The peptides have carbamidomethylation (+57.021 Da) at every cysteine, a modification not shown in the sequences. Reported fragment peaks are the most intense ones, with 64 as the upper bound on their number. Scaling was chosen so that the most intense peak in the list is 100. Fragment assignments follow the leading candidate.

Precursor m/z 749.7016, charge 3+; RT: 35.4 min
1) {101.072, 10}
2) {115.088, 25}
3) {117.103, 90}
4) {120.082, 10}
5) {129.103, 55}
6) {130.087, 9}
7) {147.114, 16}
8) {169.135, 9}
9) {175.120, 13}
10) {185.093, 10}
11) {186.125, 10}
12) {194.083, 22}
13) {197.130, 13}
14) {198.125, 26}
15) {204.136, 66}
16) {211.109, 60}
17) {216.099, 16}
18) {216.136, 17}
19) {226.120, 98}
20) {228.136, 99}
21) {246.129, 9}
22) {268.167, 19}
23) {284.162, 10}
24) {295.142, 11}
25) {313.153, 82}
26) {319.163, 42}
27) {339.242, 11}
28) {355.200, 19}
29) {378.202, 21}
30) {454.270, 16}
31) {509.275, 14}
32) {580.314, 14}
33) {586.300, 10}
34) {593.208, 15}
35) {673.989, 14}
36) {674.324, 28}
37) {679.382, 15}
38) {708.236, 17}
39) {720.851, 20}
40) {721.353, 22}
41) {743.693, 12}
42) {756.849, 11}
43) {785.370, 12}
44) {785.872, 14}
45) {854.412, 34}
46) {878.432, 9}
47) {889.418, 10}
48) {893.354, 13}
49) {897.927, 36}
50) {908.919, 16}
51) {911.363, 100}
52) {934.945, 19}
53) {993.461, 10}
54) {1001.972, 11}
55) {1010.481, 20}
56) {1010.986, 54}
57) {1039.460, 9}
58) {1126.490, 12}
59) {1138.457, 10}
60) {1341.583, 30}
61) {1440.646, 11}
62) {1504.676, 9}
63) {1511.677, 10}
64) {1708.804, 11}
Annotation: y1 +K (147.114); y2 +G (204.136); y3 +N[+0.9840] (319.163); y8 (911.363); y9 +K (1039.460); y10 +S (1126.490); y12 +SQ (1341.583); y13 +V (1440.646); y16++ +PVA (854.412); y17++ +S (897.927); y19++ +PQ (1010.481); y19+++ (673.989); b2 +VQ (228.136); y1-H2O (129.103); y1-NH3 (130.087); y2-H2O (186.125); y8-H2O (893.354); y17-NH3++ (889.418); y19-NH3++ (1001.972); b2-NH3 (211.109); p-H2O+++ (743.693); internal PVA (268.167); internal SPV (284.162); internal PQS-H2O (295.142); internal PQS (313.153); internal SPVA (355.200); internal PVAVS (454.270); internal PQSPV (509.275); internal PQSPVA (580.314); internal PGCYD (593.208); internal PGCYDN[+0.9840] (708.236); Q immonium (101.072); y19+++ 13C (674.324)
Suggested sequence: VQPQSPVAVSQSKPGCYDN[+0.9840]GK
Est. probability: 99%
Runners-up: -
Protein match: Fibronectin (FN1, P02751); Position in protein: 37-57; Organism: Homo sapiens; Measured neutral mass: 2246.083 Da

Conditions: Biological source: Homo sapiens. Sample details: material: cell-derived extracellular matrix. Dissociation method: HCD.